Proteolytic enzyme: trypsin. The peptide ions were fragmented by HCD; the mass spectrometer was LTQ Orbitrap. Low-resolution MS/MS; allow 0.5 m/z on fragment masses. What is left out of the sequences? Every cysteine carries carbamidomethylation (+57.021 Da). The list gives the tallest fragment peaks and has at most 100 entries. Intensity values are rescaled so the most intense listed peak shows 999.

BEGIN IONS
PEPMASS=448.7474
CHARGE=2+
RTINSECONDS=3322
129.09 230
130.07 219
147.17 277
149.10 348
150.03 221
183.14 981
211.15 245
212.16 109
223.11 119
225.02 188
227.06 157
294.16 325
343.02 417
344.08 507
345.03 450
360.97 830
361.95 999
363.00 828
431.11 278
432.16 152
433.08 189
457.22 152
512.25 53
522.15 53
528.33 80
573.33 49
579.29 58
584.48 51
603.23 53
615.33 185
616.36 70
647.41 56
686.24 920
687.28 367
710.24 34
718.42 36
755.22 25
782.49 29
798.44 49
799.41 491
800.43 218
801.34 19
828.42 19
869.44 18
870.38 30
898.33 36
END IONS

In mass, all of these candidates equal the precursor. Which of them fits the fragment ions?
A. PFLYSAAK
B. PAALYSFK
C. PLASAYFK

Candidate C: PLASAYFK. b and y ions with a match: 2 for A, 4 for B and 10 for C.

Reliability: 0.99
Marked peaks:
129.09 y1-H2O
147.17 y1
183.14 a2
211.15 b2
294.16 y2
344.08 y6²⁺
457.22 y3
528.33 y4
603.23 b6
615.33 y5
616.36 y5 13C
686.24 y6
687.28 y6 13C
782.49 y7-NH3
799.41 y7
800.43 y7 13C